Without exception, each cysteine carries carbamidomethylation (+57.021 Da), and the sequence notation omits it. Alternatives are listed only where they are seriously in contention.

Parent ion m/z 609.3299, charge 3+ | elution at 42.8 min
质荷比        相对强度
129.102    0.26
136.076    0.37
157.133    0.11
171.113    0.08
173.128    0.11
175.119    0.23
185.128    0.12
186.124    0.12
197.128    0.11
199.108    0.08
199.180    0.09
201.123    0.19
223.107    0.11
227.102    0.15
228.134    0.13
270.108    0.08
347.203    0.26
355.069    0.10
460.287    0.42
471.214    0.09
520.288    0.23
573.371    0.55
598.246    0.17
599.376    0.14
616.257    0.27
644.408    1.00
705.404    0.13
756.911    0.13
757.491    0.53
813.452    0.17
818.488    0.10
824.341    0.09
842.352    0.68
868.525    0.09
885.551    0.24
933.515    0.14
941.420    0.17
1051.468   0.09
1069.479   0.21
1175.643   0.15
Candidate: TPGDTGSPEVQIAILTAR
Match probability: 98%
Calculated monoisotopic mass: 1824.9581 Da
Explained intensity: 68%
Bonds covered: 10 of 17
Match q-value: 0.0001
From protein: Small ribosomal subunit protein uS15 (rpsO, C7GDK1)
Organism: Roseburia intestinalis
Measured neutral mass: 1824.968 Da
Labelled peaks: y1 +R 175.119, y3 +TA 347.203, y4 +L 460.287, y5 +I 573.371, y6 +A 644.408, y7 +I 757.491, y8 +Q 885.551, b2 +TP 199.108, b7 616.257, b9 +PE 842.352, b10 +V 941.420, b11 +Q 1069.479, y8-NH3 868.525, b7-H2O 598.246, b9-H2O 824.341, b11-H2O 1051.468, a2 171.113, a3 228.134, int(IA-CO) 157.133, int(IA) 185.128, int(PE) 227.102, int(PGD) 270.108

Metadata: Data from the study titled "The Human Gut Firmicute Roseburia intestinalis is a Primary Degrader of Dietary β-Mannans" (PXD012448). The sample under study is from Roseburia intestinalis L1-82. Sample conditions: strain: L1-82; genome: PRJNA30005; medium: YCFA with 0.5% glucose; time: mid-exponential phase. Digestion: trypsin. Measured on Q Exactive (HCD).